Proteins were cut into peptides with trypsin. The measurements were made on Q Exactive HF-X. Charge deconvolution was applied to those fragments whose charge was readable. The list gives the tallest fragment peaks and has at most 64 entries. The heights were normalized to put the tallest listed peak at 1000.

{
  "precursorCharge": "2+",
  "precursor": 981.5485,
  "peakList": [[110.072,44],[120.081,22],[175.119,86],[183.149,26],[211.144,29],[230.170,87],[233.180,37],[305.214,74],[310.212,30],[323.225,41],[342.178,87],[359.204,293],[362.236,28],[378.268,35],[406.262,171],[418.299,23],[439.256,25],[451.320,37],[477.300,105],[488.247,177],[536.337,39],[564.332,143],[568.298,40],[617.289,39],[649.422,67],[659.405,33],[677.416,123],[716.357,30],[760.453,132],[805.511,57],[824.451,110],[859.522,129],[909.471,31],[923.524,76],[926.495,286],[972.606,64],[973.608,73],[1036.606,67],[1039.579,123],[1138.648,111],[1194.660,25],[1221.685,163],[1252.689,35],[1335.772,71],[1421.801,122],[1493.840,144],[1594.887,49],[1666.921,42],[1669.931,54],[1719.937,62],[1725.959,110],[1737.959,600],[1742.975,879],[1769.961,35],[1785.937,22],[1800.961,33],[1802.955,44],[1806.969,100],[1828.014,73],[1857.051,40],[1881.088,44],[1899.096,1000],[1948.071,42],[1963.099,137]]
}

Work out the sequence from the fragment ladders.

The 2+ precursor ion, m/z 981.5485, has neutral mass 1961.082 Da.

y series read C-terminus first; origin at water plus a proton (19.018):
y1 175.119: +156.101 = R
y3 359.204: +184.085 = a gap that may be P + S (this step gives no order)
y4 488.247: +129.043 = E
y5 617.289: +129.042 = E
y6 716.357: +99.068 = V
y8 926.495: +210.138 = a gap that may be L/I + P (this step gives no order)
y9 1039.579: +113.084 = L/I
y10 1138.648: +99.069 = V
What is left from the last y ion to MH+: 823.44 = a gap (residues unknown)

b-ion ladder, read starting at the N-terminus, from a single proton (1.007):
b1 406.262: +405.255 = T with the terminal +304.21
b2 477.300: +71.038 = A
b3 564.332: +87.032 = S
b4 677.416: +113.084 = L/I
b5 824.451: +147.035 = M(+15.99)
b6 923.524: +99.073 = V
b7 1036.606: +113.082 = L/I

These singly charged ions give only part of the sequence: [+304.2071]-TASLM[+15.9949]VL[210.138]VEE[184.085]R. I and L are not distinguished.

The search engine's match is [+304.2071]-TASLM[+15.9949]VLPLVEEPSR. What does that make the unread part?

210.138: PL, 210.137 by calculation
184.085: PS, 184.085 by calculation
Peptide mass: 1961.083 Da (calculated).

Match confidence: near certain, 99%
Peak labels: 175.12 (y1), 305.21 (cleaved tag), 310.21 (VLP internal), 342.18 (y3-NH3), 359.20 (y3), 378.27 (a1), 406.26 (b1), 439.26 (PLVE internal), 477.30 (b2), 488.25 (y4), 536.34 (a3), 564.33 (b3), 568.30 (PLVEE internal), 617.29 (y5), 649.42 (a4), 659.41 (b4-H2O), 677.42 (b4), 716.36 (y6), 760.45 (b5-CH4SO), 824.45 (b5), 859.52 (b6-CH4SO), 909.47 (y8-NH3), 923.52 (b6), 926.50 (y8), 972.61 (b7-CH4SO), 973.61 (b7-CH4SO M+1), 1036.61 (b7), 1039.58 (y9), 1138.65 (y10), 1221.69 (y11-CH4SO), 1421.80 (y13-CH4SO), 1769.96 (b14-H2O)